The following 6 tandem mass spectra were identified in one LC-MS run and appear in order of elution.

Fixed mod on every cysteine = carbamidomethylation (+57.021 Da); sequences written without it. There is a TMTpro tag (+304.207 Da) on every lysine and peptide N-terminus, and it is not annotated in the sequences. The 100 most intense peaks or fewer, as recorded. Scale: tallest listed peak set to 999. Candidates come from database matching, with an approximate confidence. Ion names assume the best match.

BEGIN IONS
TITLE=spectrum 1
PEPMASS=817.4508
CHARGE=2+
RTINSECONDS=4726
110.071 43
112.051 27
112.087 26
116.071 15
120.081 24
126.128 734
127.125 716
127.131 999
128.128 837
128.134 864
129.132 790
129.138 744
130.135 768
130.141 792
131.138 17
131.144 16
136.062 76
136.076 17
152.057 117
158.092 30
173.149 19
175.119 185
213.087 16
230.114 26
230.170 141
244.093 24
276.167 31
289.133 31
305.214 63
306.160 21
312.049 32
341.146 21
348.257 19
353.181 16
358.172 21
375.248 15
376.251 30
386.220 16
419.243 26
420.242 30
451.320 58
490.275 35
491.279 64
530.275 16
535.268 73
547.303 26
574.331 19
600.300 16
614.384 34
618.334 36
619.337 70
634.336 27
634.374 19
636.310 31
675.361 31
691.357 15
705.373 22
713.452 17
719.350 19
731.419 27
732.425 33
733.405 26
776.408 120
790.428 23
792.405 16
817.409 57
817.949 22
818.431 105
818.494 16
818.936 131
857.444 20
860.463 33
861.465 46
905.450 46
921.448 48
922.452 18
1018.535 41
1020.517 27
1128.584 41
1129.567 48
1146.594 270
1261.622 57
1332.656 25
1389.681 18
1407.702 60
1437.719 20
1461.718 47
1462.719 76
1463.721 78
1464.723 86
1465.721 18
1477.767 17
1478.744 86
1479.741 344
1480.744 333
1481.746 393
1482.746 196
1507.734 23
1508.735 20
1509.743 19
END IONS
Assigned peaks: 126.128 [reporter]; 127.125 [reporter]; 127.131 [reporter]; 128.128 [reporter]; 128.134 [reporter]; 129.132 [reporter]; 129.138 [reporter]; 130.135 [reporter]; 130.141 [reporter]; 131.138 [reporter]; 131.144 [reporter]; 136.076 [Y immonium]; 305.214 [cleaved tag]; 420.242 [b(1)]; 451.320 [y(1)]; 535.268 [b(2)]; 614.384 [y(2)]; 634.336 [b(3)]; 705.373 [b(4)]; 713.452 [y(3)]; 792.405 [b(5)]; 921.448 [b(6)]; 922.452 [b(6) iso1]; 1020.517 [b(7)]
Sequence: DDVASEVYK
Assignment confidence: strong, 90%
Molecular formula: C60[13C]14H118N12[15N]4O24; Theoretical neutral mass: 1632.8856 Da; Explained intensity: 63%; Species: Homo sapiens; Residues whose order the peaks leave open: none

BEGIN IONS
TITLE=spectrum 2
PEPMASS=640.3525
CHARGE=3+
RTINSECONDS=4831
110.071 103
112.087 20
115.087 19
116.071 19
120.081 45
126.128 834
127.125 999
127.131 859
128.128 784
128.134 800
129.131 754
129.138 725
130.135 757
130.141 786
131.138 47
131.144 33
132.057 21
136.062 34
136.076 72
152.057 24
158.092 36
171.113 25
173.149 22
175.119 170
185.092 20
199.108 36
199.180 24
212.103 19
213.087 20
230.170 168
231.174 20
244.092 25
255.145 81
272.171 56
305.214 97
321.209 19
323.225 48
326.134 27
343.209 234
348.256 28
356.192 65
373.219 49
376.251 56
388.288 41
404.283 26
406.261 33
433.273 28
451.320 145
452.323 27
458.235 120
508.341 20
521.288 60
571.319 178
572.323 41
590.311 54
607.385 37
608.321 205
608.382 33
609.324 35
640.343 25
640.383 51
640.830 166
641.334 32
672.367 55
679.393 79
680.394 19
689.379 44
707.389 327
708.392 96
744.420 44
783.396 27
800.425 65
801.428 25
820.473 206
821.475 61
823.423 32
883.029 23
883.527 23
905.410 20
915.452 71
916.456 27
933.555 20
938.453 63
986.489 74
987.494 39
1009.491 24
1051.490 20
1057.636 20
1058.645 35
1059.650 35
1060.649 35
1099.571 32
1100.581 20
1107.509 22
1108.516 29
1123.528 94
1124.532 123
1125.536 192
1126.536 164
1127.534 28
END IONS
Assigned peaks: 112.087 [R-NH3 immonium]; 126.128 [reporter]; 127.125 [reporter]; 127.131 [reporter]; 128.128 [reporter]; 128.134 [reporter]; 129.131 [reporter]; 129.138 [reporter]; 130.135 [reporter]; 130.141 [reporter]; 131.138 [reporter]; 131.144 [reporter]; 158.092 [y(1)-NH3]; 175.119 [y(1)]; 305.214 [cleaved tag]; 356.192 [y(3)-NH3]; 373.219 [y(3)]; 406.261 [b(1)]; 521.288 [b(2)]; 571.319 [y(5)]; 572.323 [y(5) iso1]; 590.311 [b(3)-H2O]; 608.321 [b(3)]; 609.324 [b(3) iso1]; 672.367 [y(6)]; 679.393 [a(4)]; 680.394 [a(4) iso1]; 689.379 [b(4)-H2O]; 707.389 [b(4)]; 708.392 [b(4) iso1]; 783.396 [y(7)-NH3]; 800.425 [y(7)]; 801.428 [y(7) iso1]; 820.473 [b(5)]; 821.475 [b(5) iso1]; 915.452 [y(8)]; 916.456 [y(8) iso1]; 933.555 [b(6)]; 986.489 [y(9)]; 987.494 [y(9) iso1]; 1099.571 [y(10)]; 1100.581 [y(10) iso1]
Sequence: TDSVIIADQTPTPTR
Assignment confidence: very strong, 98%
Molecular formula: C76[13C]7H140N20[15N]2O29; Theoretical neutral mass: 1918.0332 Da; Explained intensity: 76%; Species: Homo sapiens; Residues whose order the peaks leave open: P11-T12, P13-T14

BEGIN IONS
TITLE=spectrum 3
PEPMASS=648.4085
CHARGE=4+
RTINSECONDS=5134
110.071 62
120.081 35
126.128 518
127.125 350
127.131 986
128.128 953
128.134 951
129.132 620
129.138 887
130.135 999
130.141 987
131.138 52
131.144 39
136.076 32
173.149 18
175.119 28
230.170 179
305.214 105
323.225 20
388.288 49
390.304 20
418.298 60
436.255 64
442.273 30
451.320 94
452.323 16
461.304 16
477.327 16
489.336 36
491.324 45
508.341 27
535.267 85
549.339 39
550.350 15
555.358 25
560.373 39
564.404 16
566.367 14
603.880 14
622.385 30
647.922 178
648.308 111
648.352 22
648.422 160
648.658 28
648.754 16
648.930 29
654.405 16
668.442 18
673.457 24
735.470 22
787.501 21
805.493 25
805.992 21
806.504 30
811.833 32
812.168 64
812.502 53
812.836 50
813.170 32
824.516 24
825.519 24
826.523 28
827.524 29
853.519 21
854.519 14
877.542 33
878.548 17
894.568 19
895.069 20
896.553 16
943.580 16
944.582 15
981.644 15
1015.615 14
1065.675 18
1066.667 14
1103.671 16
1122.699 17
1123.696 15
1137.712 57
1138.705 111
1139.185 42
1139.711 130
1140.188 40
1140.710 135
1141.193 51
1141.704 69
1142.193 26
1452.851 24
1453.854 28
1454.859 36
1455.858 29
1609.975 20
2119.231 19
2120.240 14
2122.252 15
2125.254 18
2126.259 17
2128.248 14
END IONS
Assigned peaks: 126.128 [reporter]; 127.125 [reporter]; 127.131 [reporter]; 128.128 [reporter]; 128.134 [reporter]; 129.132 [reporter]; 129.138 [reporter]; 130.135 [reporter]; 130.141 [reporter]; 131.138 [reporter]; 131.144 [reporter]; 305.214 [cleaved tag]; 436.255 [b(1)]; 451.320 [y(1)]; 452.323 [y(1) iso1]; 491.324 [b(3)²⁺]; 549.339 [b(2)]; 550.350 [y(4)²⁺]; 603.880 [b(5)²⁺]; 654.405 [b(6)²⁺]; 805.493 [y(9)²⁺]; 805.992 [y(9)²⁺ iso1]; 981.644 [b(3)]; 1609.975 [y(9)]
Sequence: MIKPQTLASEKK
Assignment confidence: very strong, 99%
Molecular formula: C92[13C]28H208N20[15N]8O30S; Theoretical neutral mass: 2589.6034 Da; Explained intensity: 72%; Species: Homo sapiens; Residues whose order the peaks leave open: P4-Q5, L7-A8, S9-K11

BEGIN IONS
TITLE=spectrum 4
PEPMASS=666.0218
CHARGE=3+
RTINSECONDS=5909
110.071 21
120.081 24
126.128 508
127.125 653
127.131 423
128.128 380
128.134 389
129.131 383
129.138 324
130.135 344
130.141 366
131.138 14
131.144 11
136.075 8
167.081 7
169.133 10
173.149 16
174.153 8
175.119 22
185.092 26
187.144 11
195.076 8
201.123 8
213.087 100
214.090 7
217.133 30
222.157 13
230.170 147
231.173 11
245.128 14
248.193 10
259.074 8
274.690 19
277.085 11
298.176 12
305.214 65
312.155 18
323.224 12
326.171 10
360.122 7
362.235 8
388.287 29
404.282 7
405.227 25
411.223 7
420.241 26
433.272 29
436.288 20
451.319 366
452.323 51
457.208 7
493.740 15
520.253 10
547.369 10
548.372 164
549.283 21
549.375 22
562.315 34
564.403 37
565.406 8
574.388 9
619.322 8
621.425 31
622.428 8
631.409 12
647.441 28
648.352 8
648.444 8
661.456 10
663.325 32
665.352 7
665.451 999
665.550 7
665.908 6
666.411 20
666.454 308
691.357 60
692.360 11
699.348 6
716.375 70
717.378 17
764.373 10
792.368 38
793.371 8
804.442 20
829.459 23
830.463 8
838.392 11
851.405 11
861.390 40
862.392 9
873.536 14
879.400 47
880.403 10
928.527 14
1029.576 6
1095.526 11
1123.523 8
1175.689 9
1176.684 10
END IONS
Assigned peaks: 120.081 [F immonium]; 126.128 [reporter]; 127.125 [reporter]; 127.131 [reporter]; 128.128 [reporter]; 128.134 [reporter]; 129.131 [reporter]; 129.138 [reporter]; 130.135 [reporter]; 130.141 [reporter]; 131.138 [reporter]; 131.144 [reporter]; 274.690 [y(2)²⁺]; 305.214 [cleaved tag]; 326.171 [int(PDI)]; 420.241 [b(1)]; 451.319 [y(1)]; 452.323 [y(1) iso1]; 457.208 [int(PFPD)]; 548.372 [y(2)]; 549.283 [b(2)]; 549.375 [y(2) iso1]; 661.456 [y(3)]; 663.325 [b(3)]; 764.373 [a(4)]; 792.368 [b(4)]; 793.371 [b(4) iso1]; 851.405 [a(5)]; 861.390 [b(5)-H2O]; 862.392 [b(5)-H2O iso1]; 873.536 [y(5)]; 879.400 [b(5)]; 880.403 [b(5) iso1]; 1095.526 [a(7)]; 1123.523 [b(7)]
Sequence: DENESPFPDIPK
Assignment confidence: very strong, 99%
Molecular formula: C77[13C]14H140N16[15N]4O29; Theoretical neutral mass: 1995.0446 Da; Explained intensity: 66%; Species: Homo sapiens; Residues whose order the peaks leave open: P6-F7, P8-D9
Apparently also in the isolation window: GAEEM(ox)ETVIPVDVMR, charge 3, m/z 666.01; its peaks: 175.119 [y(1)]; 405.227 [y(3)]; 433.272 [b(2)]; 520.253 [y(4)]; 562.315 [b(3)]; 619.322 [y(5)]; 691.357 [b(4)]; 716.375 [y(6)]; 829.459 [y(7)]; 838.392 [b(5)]; 928.527 [y(8)]; 1029.576 [y(9)]

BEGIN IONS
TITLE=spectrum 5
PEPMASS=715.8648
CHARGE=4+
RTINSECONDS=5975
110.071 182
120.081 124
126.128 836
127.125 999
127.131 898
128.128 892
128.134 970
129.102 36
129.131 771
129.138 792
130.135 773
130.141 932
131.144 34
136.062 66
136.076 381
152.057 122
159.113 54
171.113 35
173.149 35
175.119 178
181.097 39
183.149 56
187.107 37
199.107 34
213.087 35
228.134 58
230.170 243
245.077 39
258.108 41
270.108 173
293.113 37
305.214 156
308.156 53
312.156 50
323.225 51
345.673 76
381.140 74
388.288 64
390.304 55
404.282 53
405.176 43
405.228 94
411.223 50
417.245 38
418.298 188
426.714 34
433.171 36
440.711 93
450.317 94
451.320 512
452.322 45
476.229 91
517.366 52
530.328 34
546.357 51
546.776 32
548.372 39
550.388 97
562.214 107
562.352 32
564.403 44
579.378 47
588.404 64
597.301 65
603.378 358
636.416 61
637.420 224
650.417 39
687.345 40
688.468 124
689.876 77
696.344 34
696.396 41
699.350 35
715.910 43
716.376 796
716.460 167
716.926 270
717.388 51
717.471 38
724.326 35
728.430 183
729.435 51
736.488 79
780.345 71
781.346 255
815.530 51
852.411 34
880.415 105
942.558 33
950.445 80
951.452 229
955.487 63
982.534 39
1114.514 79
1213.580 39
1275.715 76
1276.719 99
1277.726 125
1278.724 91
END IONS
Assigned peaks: 110.071 [H immonium]; 126.128 [reporter]; 127.125 [reporter]; 127.131 [reporter]; 128.128 [reporter]; 128.134 [reporter]; 129.131 [reporter]; 129.138 [reporter]; 130.135 [reporter]; 130.141 [reporter]; 131.144 [reporter]; 136.076 [Y immonium]; 175.119 [y(1)]; 305.214 [cleaved tag]; 390.304 [a(1)]; 417.245 [y(3)]; 418.298 [b(1)]; 530.328 [y(4)]; 546.776 [b(6)²⁺]; 597.301 [b(7)²⁺]; 687.345 [b(9)-H2O²⁺]; 696.344 [b(9)²⁺]; 728.430 [y(6)]; 729.435 [y(6) iso1]; 955.487 [b(5)]
Sequence: LYDMQHTPTPIGDETEPTIIER
Assignment confidence: very strong, 99%
Molecular formula: C119[13C]7H199N29[15N]2O42S; Theoretical neutral mass: 2859.4285 Da; Explained intensity: 57%; Species: Homo sapiens; Residues whose order the peaks leave open: Y2-Q5, P8-T9, P10-E16, P17-T18, I20-E21

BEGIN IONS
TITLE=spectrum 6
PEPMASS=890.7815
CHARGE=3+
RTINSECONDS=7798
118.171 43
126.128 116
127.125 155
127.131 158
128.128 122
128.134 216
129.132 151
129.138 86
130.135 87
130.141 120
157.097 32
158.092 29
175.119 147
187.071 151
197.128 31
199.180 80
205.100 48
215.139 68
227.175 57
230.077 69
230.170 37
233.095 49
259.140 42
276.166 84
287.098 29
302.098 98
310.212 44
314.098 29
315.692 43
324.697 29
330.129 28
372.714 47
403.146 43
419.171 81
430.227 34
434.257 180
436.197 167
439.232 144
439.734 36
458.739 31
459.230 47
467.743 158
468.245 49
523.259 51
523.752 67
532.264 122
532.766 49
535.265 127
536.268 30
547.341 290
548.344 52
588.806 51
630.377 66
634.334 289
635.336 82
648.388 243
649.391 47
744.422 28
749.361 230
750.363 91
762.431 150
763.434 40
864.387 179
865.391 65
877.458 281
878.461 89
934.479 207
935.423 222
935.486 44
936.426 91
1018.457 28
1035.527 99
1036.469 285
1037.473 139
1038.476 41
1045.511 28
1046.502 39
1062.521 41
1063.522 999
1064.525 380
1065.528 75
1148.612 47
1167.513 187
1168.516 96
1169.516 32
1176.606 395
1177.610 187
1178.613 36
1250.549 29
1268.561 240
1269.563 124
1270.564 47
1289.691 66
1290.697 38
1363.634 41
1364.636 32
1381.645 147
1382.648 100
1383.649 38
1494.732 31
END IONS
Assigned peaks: 126.128 [reporter]; 127.125 [reporter]; 127.131 [reporter]; 128.128 [reporter]; 128.134 [reporter]; 129.132 [reporter]; 129.138 [reporter]; 130.135 [reporter]; 130.141 [reporter]; 158.092 [y(1)-NH3]; 175.119 [y(1)]; 187.071 [int(GE)]; 197.128 [int(LT-H2O)]; 199.180 [int(LI-CO)]; 205.100 [int(TM-CO)]; 215.139 [int(LT)]; 227.175 [int(LI)]; 230.077 [int(ND)]; 233.095 [int(TM)]; 259.140 [y(2)-NH3]; 276.166 [y(2)]; 287.098 [int(NDG)]; 302.098 [int(DGE)]; 330.129 [int(DDV)]; 403.146 [int(TADD)]; 419.171 [y(3)-NH3]; 434.257 [b(1)]; 436.197 [y(3)]; 535.265 [y(4)]; 536.268 [y(4) iso1]; 547.341 [b(2)]; 548.344 [b(2) iso1]; 630.377 [b(3)-H2O]; 634.334 [y(5)]; 635.336 [y(5) iso1]; 648.388 [b(3)]; 649.391 [b(3) iso1]; 744.422 [b(4)-H2O]; 749.361 [y(6)]; 750.363 [y(6) iso1]; 762.431 [b(4)]; 763.434 [b(4) iso1]; 864.387 [y(7)]; 865.391 [y(7) iso1]; 877.458 [b(5)]; 878.461 [b(5) iso1]; 934.479 [b(6)]; 935.423 [y(8)]; 935.486 [b(6) iso1]; 936.426 [y(8) iso1]; 1018.457 [y(9)-H2O]; 1035.527 [a(7)]; 1036.469 [y(9)]; 1037.473 [y(9) iso1]; 1038.476 [y(9) iso2]; 1045.511 [b(7)-H2O]; 1046.502 [b(7)-NH3]; 1063.522 [b(7)]; 1064.525 [b(7) iso1]; 1065.528 [b(7) iso2]; 1148.612 [a(8)]; 1167.513 [y(10)]; 1168.516 [y(10) iso1]; 1169.516 [y(10) iso2]; 1176.606 [b(8)]; 1177.610 [b(8) iso1]; 1178.613 [b(8) iso2]; 1250.549 [y(11)-H2O]; 1268.561 [y(11)]; 1269.563 [y(11) iso1]; 1270.564 [y(11) iso2]; 1289.691 [b(9)]; 1290.697 [b(9) iso1]; 1363.634 [y(12)-H2O]; 1364.636 [y(12)-H2O iso1]; 1381.645 [y(12)]; 1382.648 [y(12) iso1]; 1383.649 [y(12) iso2]; 1494.732 [y(13)]
Sequence: ELTNDGELILTMTADDVVCTR
Assignment confidence: very strong, 99%
Molecular formula: C105[13C]7H189N27[15N]2O41S2; Theoretical neutral mass: 2669.3213 Da; Explained intensity: 89%; Species: Homo sapiens; Residues whose order the peaks leave open: none

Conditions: Sample origin: Homo sapiens. Proteolytic enzyme: trypsin. Mass spectrometer: Orbitrap Exploris 480. Fragmentation method: HCD.